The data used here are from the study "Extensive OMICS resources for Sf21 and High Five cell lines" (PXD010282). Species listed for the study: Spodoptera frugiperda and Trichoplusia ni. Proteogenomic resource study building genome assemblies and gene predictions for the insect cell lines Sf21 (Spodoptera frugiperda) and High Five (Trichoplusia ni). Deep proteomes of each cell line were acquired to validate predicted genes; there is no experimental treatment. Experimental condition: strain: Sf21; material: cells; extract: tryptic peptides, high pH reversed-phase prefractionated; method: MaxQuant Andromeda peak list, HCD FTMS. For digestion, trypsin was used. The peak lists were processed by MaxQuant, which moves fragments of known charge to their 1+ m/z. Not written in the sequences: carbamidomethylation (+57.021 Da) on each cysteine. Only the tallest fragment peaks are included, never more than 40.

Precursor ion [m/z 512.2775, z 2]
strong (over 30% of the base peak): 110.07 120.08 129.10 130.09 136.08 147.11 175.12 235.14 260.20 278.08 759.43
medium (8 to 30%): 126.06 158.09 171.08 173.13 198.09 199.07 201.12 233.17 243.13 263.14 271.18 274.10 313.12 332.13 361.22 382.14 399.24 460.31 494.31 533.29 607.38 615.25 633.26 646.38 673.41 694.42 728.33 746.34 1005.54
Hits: {"QSNSFSLLK": "99%"}
Molecular formula: C45H74N12O15 | Error: +0.8 ppm | Matched intensity: 41% | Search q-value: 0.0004 | Stretches of unproven order: Q1-N3, S6-L7
Matched peaks:
mz,ion
120.08,imm. F
129.10,y1-H2O
130.09,y1-NH3
147.11,y1
198.09,b2-H2O
199.07,b2-NH3
260.20,y2
313.12,b3-NH3
460.31,y4
607.38,y5
633.26,b6-H2O
694.42,y6